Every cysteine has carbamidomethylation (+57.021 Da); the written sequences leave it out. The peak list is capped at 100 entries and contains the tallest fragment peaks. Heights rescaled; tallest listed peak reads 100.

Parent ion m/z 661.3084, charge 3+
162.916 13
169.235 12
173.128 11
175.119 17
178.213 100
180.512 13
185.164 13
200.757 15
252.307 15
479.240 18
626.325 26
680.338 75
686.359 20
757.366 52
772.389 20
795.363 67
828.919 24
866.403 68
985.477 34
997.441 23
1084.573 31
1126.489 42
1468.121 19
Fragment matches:
175.12,y1
626.33,b6
680.34,y6
757.37,b7
795.36,y7
866.40,y8
985.48,b9
997.44,y9
1126.49,y10
Putative IDs:
- SK(+114.04)PGAAMVEMADGYAVDR, probability 0.90
PTMs: a diglycine remnant of ubiquitin on K2
Chemical formula: C82H132N24O29S2
Calculated mass: 1980.9033 Da
Intensity explained: 55%
Backbone bonds with an ion: 8 of 17
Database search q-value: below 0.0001
From protein: Heterogeneous nuclear ribonucleoprotein L (HNRNPL, P14866)
Location: 417-434
Species: Homo sapiens
Stretches of unproven order: S1-A6, G13-D17

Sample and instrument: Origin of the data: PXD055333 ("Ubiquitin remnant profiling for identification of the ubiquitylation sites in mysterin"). The sample derives from Homo sapiens. The sample: strain: HEK293T; material: cells; genotype: mysterin RING finger and ATPase mutant (H4014N/K2426A/K2775A) overexpression; extract: K-ε-GG ubiquitin remnant peptide enrichment. Enzyme used for proteolysis: trypsin. Tandem mass spectra were obtained on Orbitrap Fusion Lumos by means of HCD fragmentation.